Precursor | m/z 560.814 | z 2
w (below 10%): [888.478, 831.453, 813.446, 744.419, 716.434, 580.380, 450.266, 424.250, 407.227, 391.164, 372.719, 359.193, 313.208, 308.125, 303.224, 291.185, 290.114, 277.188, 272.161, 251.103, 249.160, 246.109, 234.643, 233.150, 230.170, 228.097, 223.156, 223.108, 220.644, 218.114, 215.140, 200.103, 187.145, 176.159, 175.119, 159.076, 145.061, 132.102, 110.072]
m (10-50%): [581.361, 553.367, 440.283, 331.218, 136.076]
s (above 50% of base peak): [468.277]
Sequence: (tmt)-THIYSGTL
Probability: 99%
PTMs: a TMT 6/10/11-plex tag on the N-terminus
Formula: C48[13C]4H82N11[15N]O15
Bonds covered: 7 of 7
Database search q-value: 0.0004
Source protein: Tyrosine-protein kinase JAK1 (JAK1, P23458)
Protein positions: 595-602
Organism: Homo sapiens
Termini: one end was not made by the enzyme
Residues the ladder does not order: none
Fragment annotation: 110.07 is imm H | 132.10 is y1+ | 136.08 is imm Y | 145.06 is int. SG | 159.08 is int. GT | 215.14 is y2-H2O+ | 223.11 is int. YS-CO | 228.10 is int. SGT-H2O | 230.17 is tag ion | 233.15 is y2+ | 246.11 is int. SGT | 251.10 is int. YS | 272.16 is y3-H2O+ | 290.11 is int. YSG-H2O | 303.22 is a1+ | 308.13 is int. YSG | 331.22 is b1+ | 359.19 is y4-H2O+ | 372.72 is b4++ | 407.23 is b5-H2O++ | 440.28 is a2+ | 450.27 is b2-H2O+ | 468.28 is b2+ | 553.37 is a3+ | 581.36 is b3+ | 716.43 is a4+ | 744.42 is b4+ | 813.45 is b5-H2O+ | 831.45 is b5+ | 888.48 is b6+

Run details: Sample from Homo sapiens. Proteolysis was carried out with trypsin.